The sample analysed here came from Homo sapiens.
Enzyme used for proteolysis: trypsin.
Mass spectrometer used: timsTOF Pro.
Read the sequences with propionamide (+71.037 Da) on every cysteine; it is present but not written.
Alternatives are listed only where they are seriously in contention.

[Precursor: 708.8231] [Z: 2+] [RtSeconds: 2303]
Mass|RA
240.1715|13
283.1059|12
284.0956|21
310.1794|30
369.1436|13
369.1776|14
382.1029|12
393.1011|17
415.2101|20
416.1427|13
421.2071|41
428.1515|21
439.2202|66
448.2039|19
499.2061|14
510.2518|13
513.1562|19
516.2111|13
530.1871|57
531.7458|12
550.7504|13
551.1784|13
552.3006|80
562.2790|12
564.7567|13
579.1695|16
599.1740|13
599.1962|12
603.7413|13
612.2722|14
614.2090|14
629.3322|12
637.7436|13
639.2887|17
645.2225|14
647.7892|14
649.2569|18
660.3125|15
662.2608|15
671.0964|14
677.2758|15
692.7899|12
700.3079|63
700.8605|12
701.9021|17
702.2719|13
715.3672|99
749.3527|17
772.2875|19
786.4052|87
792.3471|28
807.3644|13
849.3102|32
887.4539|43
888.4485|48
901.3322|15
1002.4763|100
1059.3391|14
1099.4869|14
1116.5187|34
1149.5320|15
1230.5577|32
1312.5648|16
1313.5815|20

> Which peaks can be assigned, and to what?
* 310.1794 = y(2)
* 439.2202 = y(3)
* 552.3006 = y(4)
* 715.3672 = y(5)
* 786.4052 = y(6)
* 887.4539 = y(7)
* 1002.4763 = y(8)
* 1116.5187 = y(9)
* 1230.5577 = y(10)
* 530.1871 = b(5)
* 702.2719 = b(7)
* 421.2071 = y(3)-H2O
* 1099.4869 = y(9)-NH3
* 283.1059 = b(3)-H2O
* 513.1562 = b(5)-NH3
* 614.2090 = b(6)-NH3
* 700.3079 = prec-NH3++

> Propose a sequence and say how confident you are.
DANNDTAYIEYK (0.99)

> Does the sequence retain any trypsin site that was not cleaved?
None present.

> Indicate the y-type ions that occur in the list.
y2, y3, y4, y5, y6, y7, y8, y9 and y10.

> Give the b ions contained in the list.
b5 and b7.